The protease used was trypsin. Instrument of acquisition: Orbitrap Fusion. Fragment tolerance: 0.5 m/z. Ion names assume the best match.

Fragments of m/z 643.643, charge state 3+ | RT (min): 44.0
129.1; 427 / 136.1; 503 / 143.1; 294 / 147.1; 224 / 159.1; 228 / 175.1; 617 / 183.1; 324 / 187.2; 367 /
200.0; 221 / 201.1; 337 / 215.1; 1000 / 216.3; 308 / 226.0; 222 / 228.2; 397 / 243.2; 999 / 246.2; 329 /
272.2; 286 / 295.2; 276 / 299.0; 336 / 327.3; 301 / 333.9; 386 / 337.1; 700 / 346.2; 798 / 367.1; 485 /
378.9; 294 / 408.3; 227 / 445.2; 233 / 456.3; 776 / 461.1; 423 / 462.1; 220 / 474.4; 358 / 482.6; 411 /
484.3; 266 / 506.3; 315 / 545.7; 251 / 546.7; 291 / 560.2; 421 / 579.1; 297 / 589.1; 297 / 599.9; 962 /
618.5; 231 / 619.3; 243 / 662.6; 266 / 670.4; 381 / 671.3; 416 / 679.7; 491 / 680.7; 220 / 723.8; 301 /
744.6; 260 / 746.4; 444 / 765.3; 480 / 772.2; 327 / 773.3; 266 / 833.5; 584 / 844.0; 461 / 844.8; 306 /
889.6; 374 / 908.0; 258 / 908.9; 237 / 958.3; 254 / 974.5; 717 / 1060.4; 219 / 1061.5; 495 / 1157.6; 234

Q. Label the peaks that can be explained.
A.
* 175.1 = y1
* 215.1 = a2
* 243.2 = b2
* 346.2 = y3
* 461.1 = y4
* 560.2 = y5
* 599.9 = y11 2+
* 679.7 = y12 2+
* 746.4 = y7
* 765.3 = y14 2+
* 844.0 = y16 2+
* 974.5 = y9
* 1061.5 = y10

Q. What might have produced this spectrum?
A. IESAGLC(cam)HSDLSVVDGNR
Estimated probability: 0.99

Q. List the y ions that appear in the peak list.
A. y1, y3, y4, y5, y7, y9, y10, y11, y12, y14 and y16.

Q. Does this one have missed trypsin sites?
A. The peptide contains none.

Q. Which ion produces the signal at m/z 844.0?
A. Assignment for m/z 844.0: y16 2+, i.e. the last 16 residues (SAGLCHSDLSVVDGNR), charge 2+.

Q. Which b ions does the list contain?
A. b2.